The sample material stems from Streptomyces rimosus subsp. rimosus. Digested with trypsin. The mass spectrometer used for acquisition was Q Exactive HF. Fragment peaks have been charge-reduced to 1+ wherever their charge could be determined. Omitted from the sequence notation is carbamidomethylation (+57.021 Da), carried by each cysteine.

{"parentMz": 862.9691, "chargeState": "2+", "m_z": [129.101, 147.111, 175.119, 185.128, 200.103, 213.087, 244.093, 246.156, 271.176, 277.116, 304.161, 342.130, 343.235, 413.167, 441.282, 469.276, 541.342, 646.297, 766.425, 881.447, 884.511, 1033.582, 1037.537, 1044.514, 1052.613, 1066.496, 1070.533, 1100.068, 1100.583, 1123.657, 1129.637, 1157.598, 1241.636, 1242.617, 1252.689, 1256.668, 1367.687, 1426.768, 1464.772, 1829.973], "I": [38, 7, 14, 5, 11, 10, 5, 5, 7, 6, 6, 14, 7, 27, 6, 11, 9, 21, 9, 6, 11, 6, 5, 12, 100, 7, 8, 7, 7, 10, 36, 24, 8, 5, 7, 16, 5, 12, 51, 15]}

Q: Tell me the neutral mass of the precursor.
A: Mass (neutral) 1723.924 Da, computed as (m/z − 1.00728) × 2.

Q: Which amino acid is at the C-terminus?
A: K (lysine).

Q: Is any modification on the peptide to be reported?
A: No, none.

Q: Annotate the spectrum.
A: 147.111 y1 +K | 343.235 y3 +PV | 766.425 y8 | 881.447 y9 +D | 1044.514 y10 +Y | 1157.598 y11 +L | 1256.668 y12 +V | 1426.768 y14 +GL | 200.103 b3 +AGA | 469.276 b6 +VGL | 441.282 a6

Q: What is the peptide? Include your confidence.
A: AGAVGLVLYDHSGAAPVK (99%)

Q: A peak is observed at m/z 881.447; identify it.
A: m/z 881.447 is labelled y9, which refers to the last 9 residues (DHSGAAPVK), charge 1+.

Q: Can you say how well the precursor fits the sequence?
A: Theoretical m/z 862.9701; mass error -1.2 ppm.

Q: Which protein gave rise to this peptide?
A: Leupeptin-inactivating enzyme 1 (lieA2, A0ABY3ZF77), residues 198 to 215.

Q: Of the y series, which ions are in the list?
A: y1, y3, y8, y9, y10, y11, y12 and y14.